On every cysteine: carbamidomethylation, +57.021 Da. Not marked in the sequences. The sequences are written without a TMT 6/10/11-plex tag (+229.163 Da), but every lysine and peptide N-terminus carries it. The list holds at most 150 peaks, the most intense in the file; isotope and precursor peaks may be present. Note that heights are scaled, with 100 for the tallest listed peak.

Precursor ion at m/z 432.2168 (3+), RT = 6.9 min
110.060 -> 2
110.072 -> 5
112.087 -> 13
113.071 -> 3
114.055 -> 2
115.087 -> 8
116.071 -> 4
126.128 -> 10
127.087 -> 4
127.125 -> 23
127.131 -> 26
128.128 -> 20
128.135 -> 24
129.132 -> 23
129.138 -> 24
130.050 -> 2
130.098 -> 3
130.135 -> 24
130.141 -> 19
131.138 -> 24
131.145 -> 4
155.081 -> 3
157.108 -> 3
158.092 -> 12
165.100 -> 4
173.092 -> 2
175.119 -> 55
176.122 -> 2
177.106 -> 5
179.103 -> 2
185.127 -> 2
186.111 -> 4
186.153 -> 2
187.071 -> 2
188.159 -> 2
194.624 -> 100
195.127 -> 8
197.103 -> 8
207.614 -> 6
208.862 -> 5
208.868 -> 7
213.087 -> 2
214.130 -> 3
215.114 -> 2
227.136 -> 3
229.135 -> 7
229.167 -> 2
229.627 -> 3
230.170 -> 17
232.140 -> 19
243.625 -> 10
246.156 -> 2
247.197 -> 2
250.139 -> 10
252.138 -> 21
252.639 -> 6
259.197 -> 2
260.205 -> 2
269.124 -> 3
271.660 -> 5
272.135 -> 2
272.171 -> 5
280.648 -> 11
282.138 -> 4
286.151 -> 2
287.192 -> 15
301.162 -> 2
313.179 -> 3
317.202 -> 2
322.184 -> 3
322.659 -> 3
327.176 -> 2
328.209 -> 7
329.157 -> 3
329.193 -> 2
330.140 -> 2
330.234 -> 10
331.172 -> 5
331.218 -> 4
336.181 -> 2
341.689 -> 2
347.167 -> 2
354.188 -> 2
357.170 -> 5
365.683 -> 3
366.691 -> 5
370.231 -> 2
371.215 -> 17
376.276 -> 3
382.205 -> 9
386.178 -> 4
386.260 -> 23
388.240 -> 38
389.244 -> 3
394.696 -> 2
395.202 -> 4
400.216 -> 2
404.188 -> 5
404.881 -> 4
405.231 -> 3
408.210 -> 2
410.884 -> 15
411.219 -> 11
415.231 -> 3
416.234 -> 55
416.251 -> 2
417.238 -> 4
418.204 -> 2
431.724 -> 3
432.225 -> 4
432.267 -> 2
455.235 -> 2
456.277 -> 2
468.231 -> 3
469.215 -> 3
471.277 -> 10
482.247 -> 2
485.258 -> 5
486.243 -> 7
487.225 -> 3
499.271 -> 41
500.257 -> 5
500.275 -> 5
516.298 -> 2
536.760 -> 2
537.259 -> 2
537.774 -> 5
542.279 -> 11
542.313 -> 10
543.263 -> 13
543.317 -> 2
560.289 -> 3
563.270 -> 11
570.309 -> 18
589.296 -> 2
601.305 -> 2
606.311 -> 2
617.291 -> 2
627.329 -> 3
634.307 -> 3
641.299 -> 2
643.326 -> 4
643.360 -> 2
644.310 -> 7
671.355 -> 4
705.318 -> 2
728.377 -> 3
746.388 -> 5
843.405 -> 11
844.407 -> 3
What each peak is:
y1 +R 175.119
y2 +R 331.218
y3 +G 388.240
y3++ 194.624
y4++ +N[+0.9840] 252.138
y5 +G 560.289
y5++ 280.648
y6++ +T 331.172
y7++ +A 366.691
b1 +G 287.192
b2 +E 416.234
b3 +M[+15.9949] 563.270
b4 +A 634.307
y1-H2O 157.108
y1-NH3 158.092
y3-H2O 370.231
y3-NH3 371.215
y3-NH3++ 186.111
y4-H2O 485.258
y4-NH3 486.243
y4-NH3++ 243.625
y5-NH3 543.263
y5-NH3++ 272.135
y6-H2O 643.326
y6-NH3 644.310
y6-NH3++ 322.659
b3-CH4SO 499.271
b4-CH4SO 570.309
b5-CH4SO 671.355
b6-CH4SO 728.377
b7-CH4SO 843.405
a1 259.197
a4 606.311
precursor-CH4SO+++ 410.884
internal AT-H2O 155.081
internal AT 173.092
internal GR 214.130
internal N[+0.9840]GR 329.157
internal GN[+0.9840]GR 386.178
imm. R-NH3 112.087
tag ion 230.170
reporter ion 126.128
reporter ion 127.125
reporter ion 127.131
reporter ion 128.128
reporter ion 128.135
reporter ion 129.132
reporter ion 129.138
reporter ion 130.135
reporter ion 130.141
reporter ion 131.138
reporter ion 131.145
y1 iso1 176.122
y3++ iso1 195.127
y4++ iso1 252.639
y3 iso1 389.244
precursor-CH4SO+++ iso1 411.219
b2 iso1 417.238
b3-CH4SO iso1 500.275
b7-CH4SO iso1 844.407
Sequence: GEM[+15.9949]ATGN[+0.9840]GRR - 99%
PTMs: oxidation on M3 and deamidation on N7; Chemical formula: C47[13C]4H88N17[15N]O19S; Precursor mass error: -1.0 ppm; Explained intensity: 70%; Backbone bonds with an ion: 9 of 9; From protein: Prefoldin subunit 3 (VBP1, P61758); Protein's organism: Homo sapiens

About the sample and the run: Organism(s): Homo sapiens. Sample conditions: run type: fraction series; material: cells; fraction: 2. The digest was prepared with trypsin. Acquisition: HCD on Q Exactive HF.